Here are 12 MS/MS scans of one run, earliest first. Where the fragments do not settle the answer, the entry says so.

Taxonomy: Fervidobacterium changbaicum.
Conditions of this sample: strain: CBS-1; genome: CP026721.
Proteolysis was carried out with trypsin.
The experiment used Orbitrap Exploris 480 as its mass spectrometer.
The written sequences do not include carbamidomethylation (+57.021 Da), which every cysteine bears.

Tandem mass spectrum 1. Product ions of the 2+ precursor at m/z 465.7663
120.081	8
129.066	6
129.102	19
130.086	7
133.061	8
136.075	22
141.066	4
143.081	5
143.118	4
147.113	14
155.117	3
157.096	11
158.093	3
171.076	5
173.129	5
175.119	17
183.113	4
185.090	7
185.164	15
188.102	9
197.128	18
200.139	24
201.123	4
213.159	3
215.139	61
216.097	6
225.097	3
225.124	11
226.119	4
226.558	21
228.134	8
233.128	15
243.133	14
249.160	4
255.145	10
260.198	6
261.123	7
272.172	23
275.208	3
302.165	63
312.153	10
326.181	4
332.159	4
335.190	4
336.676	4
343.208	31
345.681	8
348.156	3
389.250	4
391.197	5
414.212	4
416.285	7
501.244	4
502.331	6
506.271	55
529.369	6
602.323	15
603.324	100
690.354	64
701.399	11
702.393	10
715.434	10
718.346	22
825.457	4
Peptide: NTGEIGVIK (leaning, 75%)
Measured neutral mass: 929.518 Da
Peaks accounted for:
  129.102 y1-H2O
  130.086 y1-NH3
  147.113 y1
  188.102 a2
  216.097 b2
  260.198 y2
  416.285 y4
  529.369 y5
  715.434 y7

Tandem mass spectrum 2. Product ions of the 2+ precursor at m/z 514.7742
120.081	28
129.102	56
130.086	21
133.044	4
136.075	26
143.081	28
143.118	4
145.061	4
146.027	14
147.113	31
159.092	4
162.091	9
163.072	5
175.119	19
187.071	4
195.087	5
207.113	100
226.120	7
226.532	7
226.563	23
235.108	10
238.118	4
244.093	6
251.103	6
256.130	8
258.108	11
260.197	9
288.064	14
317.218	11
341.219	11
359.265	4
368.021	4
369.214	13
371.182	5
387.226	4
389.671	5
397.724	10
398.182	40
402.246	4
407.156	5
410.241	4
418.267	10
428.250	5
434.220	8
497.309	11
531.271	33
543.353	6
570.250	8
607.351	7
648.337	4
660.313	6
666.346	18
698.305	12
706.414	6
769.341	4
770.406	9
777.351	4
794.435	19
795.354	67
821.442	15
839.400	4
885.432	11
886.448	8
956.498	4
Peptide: SFKENYLK (fairly confident, 95%)
Chemical formula: C48H73N11O14
Mass error: +0.0 ppm
Protein: CoA-binding protein (CBS1_09675, A0ABX5QU45)
Measured neutral mass: 1027.534 Da
Residues the ladder does not order: S1-F2, E4-Y6
Peaks accounted for:
  120.081 imm(F)
  129.102 y1-H2O
  130.086 y1-NH3
  136.075 imm(Y)
  147.113 y1
  207.113 a2
  235.108 b2
  260.197 y2
  397.724 y6++
  407.156 int. ENY
  648.337 y5-H2O
  666.346 y5
  794.435 y6

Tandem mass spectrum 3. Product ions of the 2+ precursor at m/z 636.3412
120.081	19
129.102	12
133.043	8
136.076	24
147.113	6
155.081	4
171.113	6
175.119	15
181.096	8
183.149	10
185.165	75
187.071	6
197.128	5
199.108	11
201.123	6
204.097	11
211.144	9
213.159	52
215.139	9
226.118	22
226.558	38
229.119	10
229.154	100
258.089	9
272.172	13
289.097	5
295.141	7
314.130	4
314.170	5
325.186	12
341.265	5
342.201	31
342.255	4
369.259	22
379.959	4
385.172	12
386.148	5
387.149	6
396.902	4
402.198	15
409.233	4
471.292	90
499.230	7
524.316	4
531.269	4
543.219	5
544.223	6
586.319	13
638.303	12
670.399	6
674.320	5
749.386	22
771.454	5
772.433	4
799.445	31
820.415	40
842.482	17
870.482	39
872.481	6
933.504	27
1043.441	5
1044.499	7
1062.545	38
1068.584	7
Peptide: RLVPGFEAPTNA (leaning, 75%)
Measured neutral mass: 1270.668 Da
Peaks accounted for:
  120.081 imm(F)
  187.071 y2-NH3
  204.097 y2
  341.265 a3
  369.259 b3
  385.172 y4-NH3
  402.198 y4
  670.399 b6
  771.454 a7
  799.445 b7
  842.482 a8
  870.482 b8
  1068.584 b10

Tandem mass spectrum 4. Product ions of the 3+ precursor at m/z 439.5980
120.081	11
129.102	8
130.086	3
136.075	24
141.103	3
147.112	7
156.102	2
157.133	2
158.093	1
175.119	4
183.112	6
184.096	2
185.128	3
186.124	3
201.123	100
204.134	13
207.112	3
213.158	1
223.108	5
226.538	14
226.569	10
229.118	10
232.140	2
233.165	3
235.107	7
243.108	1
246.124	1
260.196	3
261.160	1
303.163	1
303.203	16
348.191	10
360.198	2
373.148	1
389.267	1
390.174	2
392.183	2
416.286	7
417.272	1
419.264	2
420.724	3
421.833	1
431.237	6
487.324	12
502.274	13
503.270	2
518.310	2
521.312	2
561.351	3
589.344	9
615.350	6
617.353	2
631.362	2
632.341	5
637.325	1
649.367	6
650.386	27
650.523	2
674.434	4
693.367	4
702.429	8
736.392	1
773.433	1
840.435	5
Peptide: RFTLAILAAQGR (fairly confident, 90%)
Chemical formula: C59H101N19O15
Mass error: -0.2 ppm
Protein: Valine--tRNA ligase (valS, A0ABX5QU96)
Measured neutral mass: 1315.772 Da
Residues the ladder does not order: R1-L4
Peaks accounted for:
  120.081 imm(F)
  158.093 y1-NH3
  175.119 y1
  232.140 y2
  360.198 y3
  431.237 y4
  502.274 y5
  518.310 b4
  561.351 a5
  589.344 b5
  615.350 y6
  674.434 a6
  702.429 b6

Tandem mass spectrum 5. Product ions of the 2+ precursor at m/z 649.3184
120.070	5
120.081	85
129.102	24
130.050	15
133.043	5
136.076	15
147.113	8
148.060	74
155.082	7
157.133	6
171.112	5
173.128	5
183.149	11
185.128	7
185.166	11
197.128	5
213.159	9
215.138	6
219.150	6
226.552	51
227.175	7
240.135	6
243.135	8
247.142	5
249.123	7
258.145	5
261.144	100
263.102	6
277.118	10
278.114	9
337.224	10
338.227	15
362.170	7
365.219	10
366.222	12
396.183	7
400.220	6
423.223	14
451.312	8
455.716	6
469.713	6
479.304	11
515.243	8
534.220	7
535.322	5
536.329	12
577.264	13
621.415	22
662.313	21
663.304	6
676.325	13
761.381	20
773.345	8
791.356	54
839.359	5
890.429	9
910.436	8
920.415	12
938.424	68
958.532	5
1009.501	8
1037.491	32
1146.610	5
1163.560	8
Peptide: FEKGDVDFVLE (fairly confident, 90%); alternatively FEKGDVDFVIE (doubtful, 10%)
Chemical formula: C60H88N12O20
Mass error: -1.2 ppm
Protein: Carbohydrate family 9 binding domain-like (CBS1_04810, A0ABX5QRU5)
Measured neutral mass: 1296.622 Da
Residues the ladder does not order: F1-E2, K3-D5
Peaks accounted for for the first candidate:
  120.081 imm(F)
  130.050 y1-H2O
  148.060 y1
  185.166 int. VL-CO
  213.159 int. VL
  219.150 int. FV-CO
  240.135 int. EK-H2O
  243.135 y2-H2O
  247.142 int. FV
  249.123 a2
  258.145 int. EK
  261.144 y2
  263.102 int. DF
  277.118 b2
  362.170 int. VDF
  396.183 b7++
  400.220 int. KGDV
  469.713 b8++
  577.264 b5
  676.325 b6
  773.345 b7-H2O
  791.356 b7
  910.436 a8
  920.415 b8-H2O
  938.424 b8
  1009.501 a9
  1037.491 b9

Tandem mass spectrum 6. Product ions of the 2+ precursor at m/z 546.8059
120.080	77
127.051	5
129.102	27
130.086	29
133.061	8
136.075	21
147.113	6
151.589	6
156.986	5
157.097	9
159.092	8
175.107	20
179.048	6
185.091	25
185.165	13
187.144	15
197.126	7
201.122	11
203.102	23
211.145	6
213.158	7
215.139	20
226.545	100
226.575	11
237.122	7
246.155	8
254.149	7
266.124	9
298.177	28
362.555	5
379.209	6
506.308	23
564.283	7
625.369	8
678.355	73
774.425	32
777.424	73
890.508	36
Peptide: TTIVGDIFAR (confident, 99%)
Chemical formula: C49H81N13O15
Mass error: -0.2 ppm
Protein: Methionine--tRNA ligase (metG, A0ABX5QQR1)
Measured neutral mass: 1091.597 Da
Residues the ladder does not order: G5-D6, I7-F8, A9-R10
Peaks accounted for:
  120.080 imm(F)
  129.102 int. VG-CO
  157.097 int. VG
  175.107 a2
  185.091 b2-H2O
  185.165 int. IV-CO
  187.144 int. TI-CO
  197.126 int. TI-H2O
  203.102 b2
  213.158 int. IV
  215.139 int. TI
  246.155 y2
  298.177 b3-H2O
  506.308 y4
  678.355 y6
  777.424 y7
  890.508 y8

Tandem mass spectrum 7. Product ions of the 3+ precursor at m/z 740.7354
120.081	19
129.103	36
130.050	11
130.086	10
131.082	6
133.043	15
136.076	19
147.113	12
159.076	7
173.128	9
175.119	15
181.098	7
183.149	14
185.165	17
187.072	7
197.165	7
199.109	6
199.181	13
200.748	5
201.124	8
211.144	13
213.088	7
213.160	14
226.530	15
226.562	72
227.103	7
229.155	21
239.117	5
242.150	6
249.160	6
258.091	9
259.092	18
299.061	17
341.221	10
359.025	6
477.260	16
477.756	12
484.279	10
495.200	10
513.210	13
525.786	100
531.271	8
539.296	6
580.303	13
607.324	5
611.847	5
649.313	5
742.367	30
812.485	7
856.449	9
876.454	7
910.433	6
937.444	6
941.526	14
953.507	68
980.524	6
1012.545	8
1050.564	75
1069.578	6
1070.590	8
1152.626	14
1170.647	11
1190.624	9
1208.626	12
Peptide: KIALSIGEEAGTPPLYIYER (tentative, 55%); alternatively KIAISIGEEAGTPPLYIYER (doubtful, 30%)
Measured neutral mass: 2219.184 Da
Peaks accounted for for the first candidate:
  131.082 int. GT-CO
  136.076 imm(Y)
  159.076 int. GT
  173.128 int. LS-CO
  175.119 y1
  181.098 int. TP-H2O
  183.149 int. PL-CO
  187.072 int. GE
  199.109 int. TP
  201.124 int. LS
  211.144 int. PL
  259.092 int. EE
  477.260 y7++
  525.786 y8++
  580.303 y4
  812.485 b8
  856.449 y6
  941.526 b9
  953.507 y7
  1050.564 y8
  1069.578 b11
  1070.590 b11 M+1
  1152.626 b12-H2O
  1170.647 b12
  1190.624 y10-H2O
  1208.626 y10

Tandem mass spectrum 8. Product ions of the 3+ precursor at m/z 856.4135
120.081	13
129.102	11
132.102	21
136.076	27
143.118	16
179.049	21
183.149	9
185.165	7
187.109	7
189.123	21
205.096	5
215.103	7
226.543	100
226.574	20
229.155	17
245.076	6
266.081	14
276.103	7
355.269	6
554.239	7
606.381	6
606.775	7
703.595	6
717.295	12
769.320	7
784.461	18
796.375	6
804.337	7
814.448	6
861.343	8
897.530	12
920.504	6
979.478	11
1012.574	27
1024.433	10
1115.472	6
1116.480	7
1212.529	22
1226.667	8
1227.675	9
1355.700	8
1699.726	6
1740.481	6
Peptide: KLIEQTAIDVDEPGFDHYSGYGL (fairly confident, 90%)
Chemical formula: C116H171N27O39
Mass error: -1.6 ppm
Protein: Peptidase S8 (CBS1_04240, A0ABX5QRB4)
Measured neutral mass: 2566.219 Da
Residues the ladder does not order: K1-I3, E4-A7, V10-D11, G14-D16, H17-Y21
Peaks accounted for:
  120.081 imm(F)
  132.102 y1
  136.076 imm(Y)
  189.123 y2
  355.269 b3
  554.239 int. PGFDH
  606.775 y11++
  717.295 int. PGFDHY
  769.320 y14-H2O++
  784.461 b7
  796.375 y7
  897.530 b8
  1012.574 b9
  1115.472 y10
  1116.480 y10 M+1
  1212.529 y11
  1226.667 b11
  1227.675 b11 M+1
  1355.700 b12

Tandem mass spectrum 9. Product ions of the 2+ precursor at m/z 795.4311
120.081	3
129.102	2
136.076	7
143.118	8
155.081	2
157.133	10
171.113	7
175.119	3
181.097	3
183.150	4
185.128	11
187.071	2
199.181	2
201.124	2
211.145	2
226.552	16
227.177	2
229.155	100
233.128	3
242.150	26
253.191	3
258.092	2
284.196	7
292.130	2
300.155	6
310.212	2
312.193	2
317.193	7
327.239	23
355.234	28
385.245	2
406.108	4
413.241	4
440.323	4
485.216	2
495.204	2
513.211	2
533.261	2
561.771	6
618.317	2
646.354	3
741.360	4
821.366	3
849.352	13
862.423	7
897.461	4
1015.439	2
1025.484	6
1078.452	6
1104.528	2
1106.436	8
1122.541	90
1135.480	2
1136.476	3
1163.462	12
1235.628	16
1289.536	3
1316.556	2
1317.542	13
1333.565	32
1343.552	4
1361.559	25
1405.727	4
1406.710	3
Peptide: AIGIIPYSEITDAAR (confident, 99%)
Chemical formula: C71H116N18O23
Mass error: +1.0 ppm
Protein: Methyl-accepting chemotaxis protein (CBS1_00925, A0ABX5QQM5)
Measured neutral mass: 1588.848 Da
Residues the ladder does not order: A1-I2, S8-E9, I10-D12
Peaks accounted for:
  136.076 imm(Y)
  157.133 a2
  175.119 y1
  185.128 b2
  242.150 b3
  284.196 int. IGI
  317.193 y3
  327.239 a4
  355.234 b4
  561.771 y10++
  618.317 y11++
  646.354 y6
  862.423 y8
  1025.484 y9
  1104.528 y10-H2O
  1122.541 y10
  1235.628 y11
  1405.727 y13

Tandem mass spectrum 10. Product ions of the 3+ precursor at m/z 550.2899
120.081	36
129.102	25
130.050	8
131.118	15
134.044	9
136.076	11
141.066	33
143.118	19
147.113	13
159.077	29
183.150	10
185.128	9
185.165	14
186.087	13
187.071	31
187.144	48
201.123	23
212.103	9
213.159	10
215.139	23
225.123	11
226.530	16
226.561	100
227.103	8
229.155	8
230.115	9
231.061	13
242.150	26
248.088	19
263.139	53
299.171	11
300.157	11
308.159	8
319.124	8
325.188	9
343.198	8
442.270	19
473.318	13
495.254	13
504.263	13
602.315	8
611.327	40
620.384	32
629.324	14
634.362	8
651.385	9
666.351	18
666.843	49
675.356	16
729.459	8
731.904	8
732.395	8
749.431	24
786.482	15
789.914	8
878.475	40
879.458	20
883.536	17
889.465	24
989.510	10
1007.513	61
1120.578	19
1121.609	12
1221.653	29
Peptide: ADLQTIEEEFGRLK (confident, 99%)
Chemical formula: C72H117N19O25
Mass error: +0.6 ppm
Protein: Ornithine carbamoyltransferase (argF, A0ABX5QQI8)
Measured neutral mass: 1647.848 Da
Residues the ladder does not order: A1-D2, T5-I6, G11-L13
Peaks accounted for:
  120.081 imm(F)
  129.102 y1-H2O
  147.113 y1
  159.077 a2
  187.071 b2
  187.144 int. TI-CO
  212.103 int. QT-H2O
  215.139 int. TI
  230.115 int. QT
  242.150 int. LQ
  300.157 b3
  325.188 int. LQT-H2O
  343.198 int. LQT
  473.318 y4
  495.254 y8-H2O++
  504.263 y8++
  602.315 y10-H2O++
  611.327 y10++
  620.384 y5
  666.351 y11-H2O++
  666.843 y11-NH3++
  675.356 y11++
  731.904 y12++
  732.395 y6-NH3
  749.431 y6
  878.475 y7
  989.510 y8-H2O
  1007.513 y8
  1221.653 y10

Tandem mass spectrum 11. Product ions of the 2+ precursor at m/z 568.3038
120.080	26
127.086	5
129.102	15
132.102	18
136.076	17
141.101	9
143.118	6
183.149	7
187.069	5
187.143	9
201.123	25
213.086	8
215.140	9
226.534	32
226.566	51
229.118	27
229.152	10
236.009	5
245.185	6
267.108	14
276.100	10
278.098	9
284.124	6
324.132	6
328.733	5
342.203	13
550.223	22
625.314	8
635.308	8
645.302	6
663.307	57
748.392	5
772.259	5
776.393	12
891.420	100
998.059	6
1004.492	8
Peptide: HEGPELIDIL (confident, 99%)
Chemical formula: C51H82N12O17
Mass error: +0.8 ppm
Protein: Glutamate--tRNA ligase (gltX, A0ABX5QQB2)
Measured neutral mass: 1134.593 Da
Residues the ladder does not order: H1-E2, P4-E5
Peaks accounted for:
  132.102 y1
  201.123 int. ID-CO
  229.118 int. ID
  245.185 y2
  267.108 b2
  284.124 int. EGP
  324.132 b3
  342.203 y3-H2O
  550.223 b5
  645.302 b6-H2O
  663.307 b6
  776.393 b7
  891.420 b8

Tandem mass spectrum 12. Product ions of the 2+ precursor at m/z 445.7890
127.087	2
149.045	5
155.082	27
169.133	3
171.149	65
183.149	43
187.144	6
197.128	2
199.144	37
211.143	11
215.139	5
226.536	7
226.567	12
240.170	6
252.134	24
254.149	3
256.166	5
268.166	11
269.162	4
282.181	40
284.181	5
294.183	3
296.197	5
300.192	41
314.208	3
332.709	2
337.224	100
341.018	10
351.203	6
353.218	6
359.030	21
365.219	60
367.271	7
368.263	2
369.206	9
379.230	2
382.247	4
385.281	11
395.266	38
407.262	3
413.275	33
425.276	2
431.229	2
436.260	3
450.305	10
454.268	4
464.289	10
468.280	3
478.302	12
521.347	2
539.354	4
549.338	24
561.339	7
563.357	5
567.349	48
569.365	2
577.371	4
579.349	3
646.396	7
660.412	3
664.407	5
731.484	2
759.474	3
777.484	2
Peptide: LSIVLAFK (leaning, 75%); alternatively LISVLAFK (doubtful, 20%)
Measured neutral mass: 889.563 Da
Peaks accounted for for the first candidate:
  282.181 int. SIV-H2O
  294.183 y2
  296.197 b3-H2O
  300.192 int. SIV
  314.208 b3
  365.219 y3
  385.281 a4
  395.266 b4-H2O
  413.275 b4
  478.302 y4
  577.371 y5
  759.474 y7-H2O
  777.484 y7